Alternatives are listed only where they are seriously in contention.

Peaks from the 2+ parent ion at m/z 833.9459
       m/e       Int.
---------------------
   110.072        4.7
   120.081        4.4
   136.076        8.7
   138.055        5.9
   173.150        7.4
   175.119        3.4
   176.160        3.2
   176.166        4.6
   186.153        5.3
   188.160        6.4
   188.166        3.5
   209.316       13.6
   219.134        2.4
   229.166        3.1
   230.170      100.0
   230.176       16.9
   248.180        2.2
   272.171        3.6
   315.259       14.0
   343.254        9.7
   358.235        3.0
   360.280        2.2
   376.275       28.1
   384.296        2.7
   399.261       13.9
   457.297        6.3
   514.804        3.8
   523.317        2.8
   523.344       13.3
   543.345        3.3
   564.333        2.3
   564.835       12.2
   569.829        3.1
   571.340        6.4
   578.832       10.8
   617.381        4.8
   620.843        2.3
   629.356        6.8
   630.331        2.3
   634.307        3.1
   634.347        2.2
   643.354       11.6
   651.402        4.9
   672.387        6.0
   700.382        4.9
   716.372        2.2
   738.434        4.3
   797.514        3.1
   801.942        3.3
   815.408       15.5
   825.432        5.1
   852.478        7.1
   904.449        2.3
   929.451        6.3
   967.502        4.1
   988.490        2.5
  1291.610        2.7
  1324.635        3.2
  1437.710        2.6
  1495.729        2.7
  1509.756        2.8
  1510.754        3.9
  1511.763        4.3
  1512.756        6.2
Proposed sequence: [+229.1629]-INNEDNSQFK[+229.1629]
Confidence in the match: 99%
Modifications: a TMT 6/10/11-plex tag on the N-terminus and a TMT 6/10/11-plex tag on K10
Monoisotopic mass: 1665.8728 Da
Error: +2.7 ppm
Backbone bonds with an ion: 9 of 9
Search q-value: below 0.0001
From protein: Serine/threonine-protein kinase tousled-like 1 (TLK1, Q9UKI8)
Protein positions: 438-447
Organism: Homo sapiens
Residues the ladder does not order: none
Interpreted peaks:
376.275 y1
523.344 y2
651.402 y3
738.434 y4
852.478 y5
967.502 y6
1324.635 y9
343.254 b1
457.297 b2
571.340 b3
700.382 b4
815.408 b5
929.451 b6
1291.610 b9
315.259 a1
543.345 a3
672.387 a4
825.432 parent-NH3^2
120.081 Imm-F
230.170 cleaved tag

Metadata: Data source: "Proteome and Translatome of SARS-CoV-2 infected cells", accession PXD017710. Organism of origin: Homo sapiens. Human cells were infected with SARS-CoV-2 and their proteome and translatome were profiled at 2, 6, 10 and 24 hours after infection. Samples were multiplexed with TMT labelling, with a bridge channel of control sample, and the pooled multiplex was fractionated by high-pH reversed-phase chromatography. Sample conditions: run type: fraction series; material: cells; fraction: 3. Digestion: trypsin. Spectra were acquired by HCD fragmentation; the instrument was Q Exactive HF.